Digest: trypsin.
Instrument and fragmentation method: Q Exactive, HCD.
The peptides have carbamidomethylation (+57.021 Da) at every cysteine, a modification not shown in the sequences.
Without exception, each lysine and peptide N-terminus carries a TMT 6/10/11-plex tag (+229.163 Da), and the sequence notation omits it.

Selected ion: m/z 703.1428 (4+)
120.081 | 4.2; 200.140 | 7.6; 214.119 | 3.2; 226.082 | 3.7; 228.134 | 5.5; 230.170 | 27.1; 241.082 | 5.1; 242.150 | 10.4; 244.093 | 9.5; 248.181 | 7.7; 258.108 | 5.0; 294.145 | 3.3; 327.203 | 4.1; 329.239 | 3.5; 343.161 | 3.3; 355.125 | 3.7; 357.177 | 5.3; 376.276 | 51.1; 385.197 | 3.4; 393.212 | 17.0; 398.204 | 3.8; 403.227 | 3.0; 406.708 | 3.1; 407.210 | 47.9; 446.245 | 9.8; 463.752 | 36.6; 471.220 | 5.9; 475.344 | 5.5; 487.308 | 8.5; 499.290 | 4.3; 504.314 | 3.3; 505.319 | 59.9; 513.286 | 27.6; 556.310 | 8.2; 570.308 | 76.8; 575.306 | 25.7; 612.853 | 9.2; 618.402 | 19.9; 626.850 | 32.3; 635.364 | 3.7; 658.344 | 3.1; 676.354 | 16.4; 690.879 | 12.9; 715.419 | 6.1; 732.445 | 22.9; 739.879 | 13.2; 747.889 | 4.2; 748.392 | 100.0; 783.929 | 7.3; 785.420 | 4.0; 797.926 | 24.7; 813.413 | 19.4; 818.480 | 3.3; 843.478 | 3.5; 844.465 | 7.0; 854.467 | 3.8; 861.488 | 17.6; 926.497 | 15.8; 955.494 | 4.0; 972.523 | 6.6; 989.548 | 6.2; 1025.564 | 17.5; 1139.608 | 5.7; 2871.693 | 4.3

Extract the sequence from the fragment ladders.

The precursor's neutral mass is 2808.542 Da, given m/z 703.1428 and charge 4+.

The y ions, taken from the C-terminus, build up from water plus a proton (19.018):
y1 376.276: +357.258 = K(+229.16)
y2 505.319: +129.043 = E
y3 618.402: +113.083 = L/I
y4 732.445: +114.043 = N
y5 861.488: +129.043 = E
y6 989.548: +128.060 = Q
The last y ion falls 1820.00 short of MH+, which corresponds to unidentified residues

b series, N-terminal end first, starting from the mass of a proton (1.007):
b1 329.239: +328.232 = V with the terminal +229.16
b3 575.306: +246.067 = a gap that could be D + M
b4 676.354: +101.048 = T
b5 813.413: +137.059 = H
b6 926.497: +113.084 = L/I
b7 1025.564: +99.067 = V
b8 1139.608: +114.044 = N

Joining the ladders at b 1139.608 and y 989.548: 681.40 = unidentified residues

Sequence with mass gaps: V[gap 246.067]THLVN[gap 681.40]QENLEK. L stands for leucine or isoleucine, which have the same mass.

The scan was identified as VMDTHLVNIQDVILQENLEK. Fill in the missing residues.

- MD: calculated 246.067, observed 246.067
- IQDVIL: calculated 681.406, observed 681.40
Its calculated mass is 2808.546 Da, and the precursor gives 2808.542.

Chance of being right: 99%
Explained peaks:
200.140 → internal-NI-CO
214.119 → internal-VN
228.134 → internal-NI
230.170 → whole tag
242.150 → internal-IQ
244.093 → internal-QD
258.108 → internal-QE
327.203 → internal-LVN
329.239 → b_1
343.161 → internal-QDV
357.177 → internal-IQD
376.276 → y_1
398.204 → b_5-H2O^2+
407.210 → b_5^2+
463.752 → b_6^2+
471.220 → internal-NIQD
487.308 → y_2-H2O
505.319 → y_2
513.286 → b_7^2+
570.308 → b_8^2+
575.306 → b_3
618.402 → y_3
626.850 → b_9^2+
658.344 → b_4-H2O
676.354 → b_4
690.879 → b_10^2+
732.445 → y_4
739.879 → b_11-NH3^2+
748.392 → b_11^2+
785.420 → a_5
797.926 → b_12^2+
813.413 → b_5
843.478 → y_5-H2O
844.465 → y_5-NH3
854.467 → b_13^2+
861.488 → y_5
926.497 → b_6
972.523 → y_6-NH3
989.548 → y_6
1025.564 → b_7
1139.608 → b_8